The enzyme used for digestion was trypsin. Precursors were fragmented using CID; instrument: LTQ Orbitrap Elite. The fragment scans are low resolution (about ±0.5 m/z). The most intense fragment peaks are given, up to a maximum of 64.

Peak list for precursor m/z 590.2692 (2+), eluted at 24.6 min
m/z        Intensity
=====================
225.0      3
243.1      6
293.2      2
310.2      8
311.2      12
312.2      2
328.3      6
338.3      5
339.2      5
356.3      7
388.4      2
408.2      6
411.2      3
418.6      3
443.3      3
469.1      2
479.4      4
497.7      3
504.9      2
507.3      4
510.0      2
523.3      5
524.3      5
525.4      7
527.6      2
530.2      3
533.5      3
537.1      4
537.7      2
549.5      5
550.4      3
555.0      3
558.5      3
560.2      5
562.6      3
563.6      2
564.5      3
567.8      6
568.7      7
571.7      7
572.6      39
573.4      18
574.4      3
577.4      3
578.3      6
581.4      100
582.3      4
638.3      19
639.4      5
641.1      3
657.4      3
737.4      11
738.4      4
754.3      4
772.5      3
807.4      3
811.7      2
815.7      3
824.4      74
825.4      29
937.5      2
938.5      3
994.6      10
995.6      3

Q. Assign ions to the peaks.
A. 581.4: precursor-H2O++, 824.4: y7+, 825.4: y7+ isotope, 638.3: y5+, 737.4: y6+, 994.6: y9+, 356.3: b4+, 525.4: b6-NH3+, 243.1: b3+, 408.2: y3+, 328.3: a4+, 338.3: b4-H2O+, 523.3: y4+, 754.3: b8-H2O+, 738.4: y6+ isotope, 995.6: y9+ isotope, 772.5: b8+, 443.3: b5+, 657.4: b7+, 937.5: y8+

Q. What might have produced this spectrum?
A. {"ANGISVDDNM(+15.99)K": "99%"}

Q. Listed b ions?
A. b3, b4, b5, b7 and b8.